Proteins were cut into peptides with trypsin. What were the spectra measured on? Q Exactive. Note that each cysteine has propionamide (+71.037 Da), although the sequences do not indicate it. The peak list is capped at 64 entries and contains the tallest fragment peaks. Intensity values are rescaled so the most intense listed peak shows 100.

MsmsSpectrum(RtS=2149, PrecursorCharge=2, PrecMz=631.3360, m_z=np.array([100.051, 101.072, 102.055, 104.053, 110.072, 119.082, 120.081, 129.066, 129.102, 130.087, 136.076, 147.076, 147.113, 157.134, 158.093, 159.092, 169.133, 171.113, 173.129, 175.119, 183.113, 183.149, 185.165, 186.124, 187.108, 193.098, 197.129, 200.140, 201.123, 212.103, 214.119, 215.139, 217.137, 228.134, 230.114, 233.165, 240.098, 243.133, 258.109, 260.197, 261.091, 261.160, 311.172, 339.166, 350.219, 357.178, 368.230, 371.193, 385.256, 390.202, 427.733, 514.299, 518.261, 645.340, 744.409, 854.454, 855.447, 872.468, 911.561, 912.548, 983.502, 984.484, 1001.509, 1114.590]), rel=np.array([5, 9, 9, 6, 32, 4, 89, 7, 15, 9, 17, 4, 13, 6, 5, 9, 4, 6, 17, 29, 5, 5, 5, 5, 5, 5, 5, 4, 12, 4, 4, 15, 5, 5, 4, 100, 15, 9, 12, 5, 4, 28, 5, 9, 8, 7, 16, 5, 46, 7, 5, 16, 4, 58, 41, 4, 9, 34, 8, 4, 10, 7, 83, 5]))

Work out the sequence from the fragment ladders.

Precursor at m/z 631.3360 and 2+, hence neutral mass 1260.657 Da.

y-ion ladder, read starting at the C-terminus, from H2O plus a proton (19.018):
y1 175.119: +156.101 = R
y3 385.256: +210.137 = a gap that could be L/I + P
y4 514.299: +129.043 = E
y5 645.340: +131.041 = M
y6 744.409: +99.069 = V
y7 872.468: +128.059 = Q
y8 1001.509: +129.041 = E
y9 1114.590: +113.081 = L/I
Remainder from the last y ion to MH+: 147.07 = F

b series, N-terminal residue first, counted from a proton (1.007):
b2 261.160: +260.153 = a gap that could be F + L/I
b3 390.202: +129.042 = E
b4 518.261: +128.059 = Q

The steps fix FLEQVME[210.137]R, where a mass stands for residues that they leave open. Leu and Ile weigh the same, so both are written L.

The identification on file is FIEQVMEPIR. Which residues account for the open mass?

210.137: PI, 210.137 by calculation
Its calculated mass is 1260.654 Da, and the precursor gives 1260.657.

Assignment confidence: almost certain, 99%
Annotation: 175.12: y1, 385.26: y3, 514.30: y4, 645.34: y5, 744.41: y6, 872.47: y7, 1001.51: y8, 1114.59: y9, 261.16: b2, 390.20: b3, 518.26: b4, 158.09: y1-NH3, 368.23: y3-NH3, 854.45: y7-H2O, 855.45: y7-NH3, 427.73: y7-H2O²⁺, 983.50: y8-H2O, 984.48: y8-NH3, 233.17: a2, 200.14: int(QV-CO), 215.14: int(IE-CO), 228.13: int(QV), 230.11: int(EQ-CO), 240.10: int(EQ-H2O), 243.13: int(IE), 258.11: int(EQ), 261.09: int(ME), 339.17: int(EQV-H2O), 357.18: int(EQV), 371.19: int(IEQ), 101.07: Imm-Q, 102.06: Imm-E, 104.05: Imm-M, 120.08: Imm-F